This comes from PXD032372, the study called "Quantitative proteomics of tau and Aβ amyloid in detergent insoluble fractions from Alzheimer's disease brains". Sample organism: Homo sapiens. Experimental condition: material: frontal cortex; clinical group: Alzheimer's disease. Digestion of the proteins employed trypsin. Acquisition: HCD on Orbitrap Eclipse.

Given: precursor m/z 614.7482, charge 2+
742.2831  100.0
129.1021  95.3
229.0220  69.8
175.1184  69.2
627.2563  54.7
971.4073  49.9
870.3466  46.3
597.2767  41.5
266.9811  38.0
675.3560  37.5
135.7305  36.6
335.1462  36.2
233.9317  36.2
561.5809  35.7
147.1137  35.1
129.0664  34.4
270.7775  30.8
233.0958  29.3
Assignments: y1 = 175.1184, y2 = 335.1462, y4 = 627.2563, y5 = 742.2831, y6 = 870.3466, y7 = 971.4073
Top hit: [Acetyl]-SQTQDYEC[Carbamidomethyl]R
Conf.: 99%
Formula: C48H73N15O21S | Calculated monoisotopic mass: 1227.4826 Da | Mass error: -0.6 ppm | Backbone bonds with an ion: 6 of 8 | Taxon: Homo sapiens | Observed mass: 1227.482 Da | Order taken from the database: S1-Q2, Y6-E7